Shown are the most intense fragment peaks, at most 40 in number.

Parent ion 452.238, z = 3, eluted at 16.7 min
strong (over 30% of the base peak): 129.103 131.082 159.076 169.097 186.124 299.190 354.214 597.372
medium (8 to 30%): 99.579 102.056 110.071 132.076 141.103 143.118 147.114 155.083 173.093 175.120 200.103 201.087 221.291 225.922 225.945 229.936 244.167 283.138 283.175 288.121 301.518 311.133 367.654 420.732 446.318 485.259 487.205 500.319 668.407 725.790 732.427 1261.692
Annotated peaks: [(147.114, "y1"), (244.167, "y2"), (500.319, "y4"), (597.372, "y5"), (299.190, "y5^2"), (668.407, "y6"), (159.076, "b2"), (288.121, "b3"), (487.205, "b6"), (129.103, "y1-H2O"), (131.082, "a2"), (141.103, "internal AP-CO"), (169.097, "internal AP"), (173.093, "internal AE-CO"), (200.103, "internal AGA"), (201.087, "internal AE"), (283.175, "internal K[Carbamidomethyl]P"), (354.214, "internal PAK[Carbamidomethyl]"), (102.056, "immonium E")]
Match: SAEAGAAEAPAK[Carbamidomethyl]PK
Conf.: more likely than not, 70%
Neutral mass: 1353.692 Da

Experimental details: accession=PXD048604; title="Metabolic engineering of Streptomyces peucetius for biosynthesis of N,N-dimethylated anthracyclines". Sample species: Streptomyces peucetius subsp. caesius. The sample was digested using trypsin. The measurements used Q Exactive HF as the mass spectrometer and HCD for fragmentation.